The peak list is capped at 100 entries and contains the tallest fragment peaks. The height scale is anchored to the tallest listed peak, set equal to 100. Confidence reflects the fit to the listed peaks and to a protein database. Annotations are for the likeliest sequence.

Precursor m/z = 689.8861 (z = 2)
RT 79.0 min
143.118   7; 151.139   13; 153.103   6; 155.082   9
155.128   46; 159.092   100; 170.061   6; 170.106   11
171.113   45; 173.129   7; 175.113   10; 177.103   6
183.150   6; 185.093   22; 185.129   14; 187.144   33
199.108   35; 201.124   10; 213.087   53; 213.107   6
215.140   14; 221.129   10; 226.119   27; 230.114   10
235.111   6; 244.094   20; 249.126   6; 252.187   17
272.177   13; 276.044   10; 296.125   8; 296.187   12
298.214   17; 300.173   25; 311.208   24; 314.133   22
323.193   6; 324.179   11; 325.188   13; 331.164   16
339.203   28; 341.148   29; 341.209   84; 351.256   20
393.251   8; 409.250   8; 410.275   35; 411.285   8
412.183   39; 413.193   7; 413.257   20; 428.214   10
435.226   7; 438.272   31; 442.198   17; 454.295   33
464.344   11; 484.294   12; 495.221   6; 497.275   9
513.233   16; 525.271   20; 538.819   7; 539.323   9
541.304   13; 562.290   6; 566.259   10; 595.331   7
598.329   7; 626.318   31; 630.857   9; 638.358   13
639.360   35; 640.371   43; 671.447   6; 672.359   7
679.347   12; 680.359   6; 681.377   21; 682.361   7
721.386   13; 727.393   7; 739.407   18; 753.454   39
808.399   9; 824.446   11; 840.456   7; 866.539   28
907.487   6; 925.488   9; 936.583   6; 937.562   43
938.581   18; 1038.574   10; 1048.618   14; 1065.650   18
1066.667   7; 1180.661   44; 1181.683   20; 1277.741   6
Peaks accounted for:
mz,ion
155.128,y1
341.209,y2
454.295,y3
640.371,y4
753.454,y5
866.539,y6
937.562,y7
1065.650,y8
1180.661,y9
1277.741,y10
639.360,y10^2
199.108,b2
314.133,b3
442.198,b4
513.233,b5
626.318,b6
739.407,b7
925.488,b8
1038.574,b9
324.179,y2-17
1048.618,y8-17
630.857,y10-17^2
296.125,b3-18
495.221,b5-18
721.386,b7-18
907.487,b8-18
171.113,a2
681.377,precursor-17^2
185.093,internal PD-28
185.129,internal AI
213.087,internal PD
244.094,internal DQ
272.177,internal LW-28
298.214,internal AIL
300.173,internal LW
341.148,internal PDQ
412.183,internal PDQA
413.257,internal ILW
428.214,internal DQAI
484.294,internal AILW
525.271,internal PDQAI
638.358,internal PDQAIL
159.092,W immonium
First choice: TPDQAILWLWK[Label:13C(6)15N(2)], probability 99%
Mods: a heavy SILAC label on K11
Theoretical neutral mass: 1377.7536 Da
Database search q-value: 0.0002
Protein match: Sulfhydryl oxidase 2 (QSOX2, Q6ZRP7)
Protein positions: 496-506
Precursor neutral mass: 1377.758 Da

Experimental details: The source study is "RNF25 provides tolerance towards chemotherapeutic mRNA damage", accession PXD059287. Source species: Homo sapiens. Conditions of this sample: strain: HAP1; material: cells; dose: 5 µM; time: 4 hours; extract: diGly (ubiquitin remnant) peptide enrichment. For digestion, trypsin was used. Instrument: Q Exactive Plus; fragmentation: HCD.